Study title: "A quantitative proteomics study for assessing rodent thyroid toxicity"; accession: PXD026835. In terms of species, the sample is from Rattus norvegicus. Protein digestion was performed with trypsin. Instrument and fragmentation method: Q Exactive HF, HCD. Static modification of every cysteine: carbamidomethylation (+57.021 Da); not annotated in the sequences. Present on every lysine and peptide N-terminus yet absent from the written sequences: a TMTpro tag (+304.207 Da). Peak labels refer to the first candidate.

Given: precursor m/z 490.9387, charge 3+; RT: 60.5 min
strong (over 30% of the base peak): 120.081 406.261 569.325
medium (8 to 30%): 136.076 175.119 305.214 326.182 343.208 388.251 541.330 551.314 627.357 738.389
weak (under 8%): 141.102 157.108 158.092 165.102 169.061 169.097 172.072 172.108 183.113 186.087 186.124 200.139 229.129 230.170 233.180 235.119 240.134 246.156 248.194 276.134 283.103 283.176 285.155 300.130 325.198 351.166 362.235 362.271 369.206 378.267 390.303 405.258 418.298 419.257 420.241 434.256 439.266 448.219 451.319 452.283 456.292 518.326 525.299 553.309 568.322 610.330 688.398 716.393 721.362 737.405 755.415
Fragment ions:
| m/z | ion |
|---|---|
| 175.119 | y1 |
| 246.156 | y2 |
| 343.208 | y3 |
| 172.108 | y3++ |
| 456.292 | y4 |
| 627.357 | y6 |
| 755.415 | y7 |
| 406.261 | b1 |
| 569.325 | b2 |
| 716.393 | b3 |
| 157.108 | y1-H2O |
| 158.092 | y1-NH3 |
| 229.129 | y2-NH3 |
| 325.198 | y3-H2O |
| 326.182 | y3-NH3 |
| 439.266 | y4-NH3 |
| 553.309 | y5-NH3 |
| 610.330 | y6-NH3 |
| 738.389 | y7-NH3 |
| 551.314 | b2-H2O |
| 378.267 | a1 |
| 541.330 | a2 |
| 688.398 | a3 |
| 141.102 | internal PA-CO |
| 169.097 | internal PA |
| 172.072 | internal GN |
| 186.087 | internal QG |
| 276.134 | internal FQ |
| 285.155 | internal GNL |
| 300.130 | internal QGN |
| 120.081 | imm. F |
| 136.076 | imm. Y |
| 305.214 | cleaved tag |
Hits:
* TYFQGNLPAR	almost certain
Molecular formula: C61[13C]7H104N16[15N]2O18
Precursor mass error: -0.6 ppm
Explained intensity: 82%
Cleavages seen: 8 of 9
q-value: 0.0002
Protein: 2-iminobutanoate/2-iminopropanoate deaminase (Rida, P52759)
Location: 98-107
Measured neutral mass: 1469.794 Da
Order not shown by the fragments: G5-N6